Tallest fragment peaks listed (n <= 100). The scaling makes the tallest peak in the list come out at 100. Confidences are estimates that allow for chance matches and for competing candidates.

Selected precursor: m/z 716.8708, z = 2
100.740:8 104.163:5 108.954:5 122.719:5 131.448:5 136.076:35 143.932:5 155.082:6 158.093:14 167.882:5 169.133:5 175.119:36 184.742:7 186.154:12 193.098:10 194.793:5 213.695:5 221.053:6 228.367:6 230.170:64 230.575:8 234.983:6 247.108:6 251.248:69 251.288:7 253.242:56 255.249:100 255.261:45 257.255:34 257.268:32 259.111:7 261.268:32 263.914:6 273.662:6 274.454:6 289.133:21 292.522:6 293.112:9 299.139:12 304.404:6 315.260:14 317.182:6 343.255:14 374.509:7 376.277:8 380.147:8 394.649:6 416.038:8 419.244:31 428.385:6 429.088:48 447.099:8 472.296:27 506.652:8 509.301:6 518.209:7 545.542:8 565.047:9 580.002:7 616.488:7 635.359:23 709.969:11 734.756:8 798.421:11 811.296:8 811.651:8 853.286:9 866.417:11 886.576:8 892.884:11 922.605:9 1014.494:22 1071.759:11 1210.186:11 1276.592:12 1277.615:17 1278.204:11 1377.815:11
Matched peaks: {"175.119": "y1 +R", "419.244": "y3 +IM", "343.255": "b1 +(tmt)-L", "472.296": "b2 +E", "635.359": "b3 +Y", "798.421": "b4 +Y", "1014.494": "b6 +TD", "158.093": "y1-NH3", "289.133": "y2-NH3", "315.260": "a1", "380.147": "internal-YTD", "136.076": "imm(Y)", "230.170": "tag ion"}
Leading candidate: (tmt)-LEYYTDIMR (98%)
PTMs: a TMT 6/10/11-plex tag on the N-terminus
Molecular formula: C62[13C]4H102N13[15N]O19S
Intensity explained: 27%
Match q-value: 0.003

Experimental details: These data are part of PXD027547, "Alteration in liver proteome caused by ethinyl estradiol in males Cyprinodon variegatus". Sample source (organism): Cyprinodon variegatus. The sample: run type: fraction series; material: liver; sex: male; TMT mix: 5 ethinyl estradiol 100 ng/L pools and 5 solvent control (DMSO) pools; time: 7 days exposure. The proteins had been digested by trypsin. Acquired on LTQ Orbitrap Elite.